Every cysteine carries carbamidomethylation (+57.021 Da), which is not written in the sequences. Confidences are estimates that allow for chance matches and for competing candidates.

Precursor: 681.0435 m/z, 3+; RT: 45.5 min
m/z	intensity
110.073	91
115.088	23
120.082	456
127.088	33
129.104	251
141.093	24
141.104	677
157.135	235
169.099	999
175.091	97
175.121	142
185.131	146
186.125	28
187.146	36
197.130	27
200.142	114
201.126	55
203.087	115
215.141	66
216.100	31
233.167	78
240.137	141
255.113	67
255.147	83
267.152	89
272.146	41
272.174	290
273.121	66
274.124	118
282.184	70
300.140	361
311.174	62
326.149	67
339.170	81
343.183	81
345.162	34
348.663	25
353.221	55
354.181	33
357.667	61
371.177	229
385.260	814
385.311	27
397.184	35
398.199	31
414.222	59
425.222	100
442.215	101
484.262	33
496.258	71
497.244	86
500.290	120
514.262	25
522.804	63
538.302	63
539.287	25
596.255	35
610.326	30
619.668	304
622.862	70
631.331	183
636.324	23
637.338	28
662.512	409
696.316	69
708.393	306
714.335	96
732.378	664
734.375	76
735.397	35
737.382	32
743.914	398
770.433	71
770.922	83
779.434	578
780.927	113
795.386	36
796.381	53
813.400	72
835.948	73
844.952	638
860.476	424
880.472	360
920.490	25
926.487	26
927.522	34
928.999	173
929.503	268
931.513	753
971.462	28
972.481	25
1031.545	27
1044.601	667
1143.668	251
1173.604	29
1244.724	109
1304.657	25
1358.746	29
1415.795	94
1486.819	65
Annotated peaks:
y(7) 732.38
y(8) 860.48
y(9) 931.51
y(10) 1044.60
y(10)^2 522.80
y(11) 1143.67
y(12) 1244.72
y(12)^2 622.86
y(14) 1415.80
y(14)^2 708.39
y(15) 1486.82
y(15)^2 743.91
y(16)^2 779.43
y(17)^2 844.95
y(18)^2 880.47
y(19)^2 929.00
y(19)^3 619.67
b(2) 185.13
b(3) 282.18
b(4) 353.22
b(5) 484.26
y(15)-NH3^2 735.40
y(16)-H2O^2 770.43
y(16)-NH3^2 770.92
y(17)-H2O^2 835.95
y(19)-NH3^2 920.49
a(2) 157.14
int(AP-CO) 141.10
int(AP) 169.10
int(AM-CO) 175.09
int(LT-CO) 187.15
int(LT-H2O) 197.13
int(AK) 200.14
int(TV) 201.13
int(AM) 203.09
int(LT) 215.14
int(NT) 216.10
int(APA) 240.14
int(GNT-H2O) 255.11
int(GNT) 273.12
int(AMA) 274.12
int(PAM) 300.14
int(AMAA) 345.16
int(APAM) 371.18
int(PAMAA) 442.22
y(19)^2 13C 929.50
Matches:
#1 IAPAMAAGNTVIAKPSELTSV: 99%
Mods: none; Precursor error: +7.9 ppm; Explained intensity: 68%; Source protein: 2-aminomuconic semialdehyde dehydrogenase (ALDH8A1, Q9H2A2)

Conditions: Sampled organism(s): Homo sapiens. The peptide ions were fragmented by HCD.